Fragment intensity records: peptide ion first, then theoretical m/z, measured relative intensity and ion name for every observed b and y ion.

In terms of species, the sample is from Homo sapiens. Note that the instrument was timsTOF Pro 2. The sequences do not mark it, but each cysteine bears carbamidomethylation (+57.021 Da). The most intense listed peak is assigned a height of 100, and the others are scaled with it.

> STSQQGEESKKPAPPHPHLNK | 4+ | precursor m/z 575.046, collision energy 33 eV
276.1190 68 b3
470.2616 100 y8++
554.3065 66 y10++
608.3515 68 y5
842.4631 82 y7
854.9601 55 y15++
939.5159 51 y8

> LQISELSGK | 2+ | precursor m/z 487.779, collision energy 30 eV
404.2504 47 y4
620.3250 100 y6
733.4091 79 y7
771.4247 63 b7
861.4677 47 y8

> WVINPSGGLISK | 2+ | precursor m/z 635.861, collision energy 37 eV
234.1448 57 y2
286.1550 65 b2
399.2391 52 b3
460.3130 32 y4
513.2820 41 b4
517.3344 66 y5
574.3559 60 y6
661.3879 24 y7
758.4407 100 y8
872.4836 36 y9
924.4938 7 b9
985.5677 85 y10
1084.6361 35 y11

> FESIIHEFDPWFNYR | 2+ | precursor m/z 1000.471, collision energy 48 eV
364.1503 34 b3
452.2252 100 y3
477.2344 32 b4
590.3184 48 b5
727.3774 24 b6
856.4199 34 b7
882.4257 43 y6
997.4526 43 y7
1003.4883 55 b8
1118.5153 29 b9
1144.5210 34 y8
1273.5636 38 y9
1410.6226 7 y10
1523.7067 34 y11
1548.7158 8 b12

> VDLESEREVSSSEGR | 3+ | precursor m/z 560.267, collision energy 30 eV
361.1774 100 y7++
611.7866 89 y11++
622.2791 38 y6
676.3079 97 y12++
721.3475 43 y7
732.8499 43 y13++
790.3633 72 y14++

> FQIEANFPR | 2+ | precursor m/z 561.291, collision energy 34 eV
272.1717 40 y2
276.1343 44 b2
389.2183 14 b3
419.2401 41 y3
518.2609 29 b4
533.2831 15 y4
604.3202 71 y5
733.3628 100 y6
846.4468 95 y7
974.5054 20 y8

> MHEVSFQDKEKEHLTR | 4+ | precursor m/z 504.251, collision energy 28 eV
269.1067 78 b2
276.1666 68 y2
389.2507 38 y3
398.1493 43 b3
456.7485 24 y7++
497.2177 62 b4
520.7960 47 y8++
526.3096 43 y4
578.3094 100 y9++
584.2497 62 b5
642.3387 33 y10++
655.3522 22 y5
680.3217 56 b11++
715.8730 63 y11++
731.3181 14 b6
759.3890 53 y12++
783.4471 28 y6
859.3767 38 b7
912.4897 38 y7
1155.6117 25 y9

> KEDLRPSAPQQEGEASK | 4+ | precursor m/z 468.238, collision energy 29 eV
234.1448 33 y2
370.2085 96 b6++
373.1718 44 b3
434.2245 99 y4
449.2431 73 b8++
491.2460 29 y5
497.7694 52 b9++
561.7988 100 b10++
620.2886 36 y6
642.3569 46 b5
739.4097 27 b6
748.3472 21 y7
897.4789 36 b8

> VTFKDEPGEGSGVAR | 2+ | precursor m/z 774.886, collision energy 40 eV
546.2994 19 y6
720.3563 43 b6
732.3635 28 y8
829.4163 100 y9
958.4589 31 y10
1073.4858 19 y11
1201.5808 18 y12

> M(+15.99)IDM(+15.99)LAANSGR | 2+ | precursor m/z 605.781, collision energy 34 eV
261.1267 46 b2
319.1725 32 y3
376.1537 32 b3
433.2154 100 y4
504.2525 92 y5
523.1891 35 b4
575.2896 45 y6
636.2731 86 b5
688.3737 88 y7
707.3102 66 b6
835.4091 24 y8
892.3903 19 b8
950.4360 31 y9
1063.5200 34 y10

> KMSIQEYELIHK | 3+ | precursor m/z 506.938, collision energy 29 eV
284.1717 85 y2
320.1949 28 y5++
347.1747 35 b3
397.2558 26 y3
401.7265 56 y6++
460.2588 15 b4
510.3398 100 y4
530.2771 64 y8++
586.8192 41 y9++
588.3174 74 b5
630.3351 61 y10++
639.3824 69 y5
695.8554 42 y11++
717.3600 58 b6
802.4457 72 y6
880.4233 36 b7
931.4883 63 y7
1009.4659 43 b8
1059.5470 54 y8
1122.5499 27 b9
1235.6340 26 b10

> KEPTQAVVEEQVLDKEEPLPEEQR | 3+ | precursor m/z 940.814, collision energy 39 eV
303.1775 35 y2
556.2852 52 b10++
620.3144 93 b11++
627.8199 50 y10++
655.3409 54 b6
658.3155 29 y5
669.8486 14 b12++
685.3333 50 y11++
754.4094 46 b7
791.4096 52 y13++
853.4778 18 b8
855.4388 100 y14++
868.4523 46 y7
912.4729 88 b16++
976.9942 14 b17++
982.5204 7 b9
997.4949 65 y8
1082.0626 66 b19++
1083.5499 58 y18++
1126.5375 22 y9
1183.0978 37 y20++
1233.6216 53 y21++
1254.6324 60 y10
1282.1479 41 y22++
1346.6692 78 y23++
1369.6594 31 y11
1566.8010 33 b14

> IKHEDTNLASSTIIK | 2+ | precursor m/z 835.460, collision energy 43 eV
242.1863 57 b2
260.1969 39 y2
373.2809 53 y3
379.2452 100 b3
474.3286 66 y4
508.2878 8 b4
561.3607 41 y5
623.3148 47 b5
719.4298 34 y7
724.3624 31 b6
832.5139 51 y8
838.4053 29 b7
946.5568 10 y9
951.4894 7 b8
1022.5266 51 b9
1047.6045 32 y10
1109.5586 8 b10
1162.6313 32 y11
1291.6740 31 y12
1297.6383 24 b12
1410.7223 35 b13
1428.7329 31 y13
1523.8064 18 b14